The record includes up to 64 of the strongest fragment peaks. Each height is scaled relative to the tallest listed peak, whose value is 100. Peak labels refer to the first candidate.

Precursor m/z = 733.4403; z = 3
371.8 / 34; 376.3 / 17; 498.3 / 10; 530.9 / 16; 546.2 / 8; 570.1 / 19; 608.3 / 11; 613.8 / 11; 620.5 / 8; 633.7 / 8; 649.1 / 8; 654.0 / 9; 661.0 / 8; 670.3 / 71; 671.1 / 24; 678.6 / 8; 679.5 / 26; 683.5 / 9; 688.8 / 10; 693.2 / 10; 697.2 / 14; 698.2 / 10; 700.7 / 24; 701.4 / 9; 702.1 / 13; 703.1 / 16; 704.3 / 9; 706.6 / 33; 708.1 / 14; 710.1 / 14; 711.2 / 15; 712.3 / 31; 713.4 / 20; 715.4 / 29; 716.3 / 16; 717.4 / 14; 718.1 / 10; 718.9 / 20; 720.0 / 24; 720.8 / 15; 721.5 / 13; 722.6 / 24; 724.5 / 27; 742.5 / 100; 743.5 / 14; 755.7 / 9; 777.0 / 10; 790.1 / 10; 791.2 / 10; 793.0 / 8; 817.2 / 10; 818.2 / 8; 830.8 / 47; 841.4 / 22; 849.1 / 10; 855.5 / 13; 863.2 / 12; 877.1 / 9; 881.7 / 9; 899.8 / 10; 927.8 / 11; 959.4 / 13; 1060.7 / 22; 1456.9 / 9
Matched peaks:
376.3 → y1
546.2 → y2
742.5 → y4
371.8 → y4++
841.4 → y5
620.5 → y9++
959.4 → b7
1060.7 → b8
530.9 → b8++
679.5 → b11++
1456.9 → b12
724.5 → y4-H2O
670.3 → b11-H2O++
720.0 → b12-H2O++
743.5 → y4 iso1
Best candidate: [TMT6plex]-STGLELETPSLVPVK[Acetyl]K[TMT6plex]
Confidence: 99%
PTMs: a TMT 6/10/11-plex tag on the N-terminus, acetylation on K15 and a TMT 6/10/11-plex tag on K16 | Elemental formula: C94[13C]8H174N20[15N]2O30 | Precursor error: +0.7 ppm | Intensity explained: 37% | Bond coverage: 6 of 15 | Source protein: Serine/threonine-protein phosphatase 1 regulatory subunit 10 (PPP1R10, Q96QC0) | Organism: Homo sapiens | Precursor neutral mass: 2197.299 Da | Order taken from the database: S1-E7, P9-L11, P13-V14

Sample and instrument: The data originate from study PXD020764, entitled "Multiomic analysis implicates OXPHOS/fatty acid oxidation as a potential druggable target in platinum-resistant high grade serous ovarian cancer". The sample was obtained from Homo sapiens. Conditions of this sample: material: cells; health: high grade serous ovarian cancer; extract: acetyl-lysine peptide enrichment (acetylome); multiplexed conditions: cell line pairs (platinum-sensitive and resistant), carboplatin 8 h, 24 h or vehicle, plus bridge channel. The sample was digested using trypsin. Spectra from Orbitrap Fusion, fragmentation method CID. The fragment scans are low resolution (about ±0.5 m/z).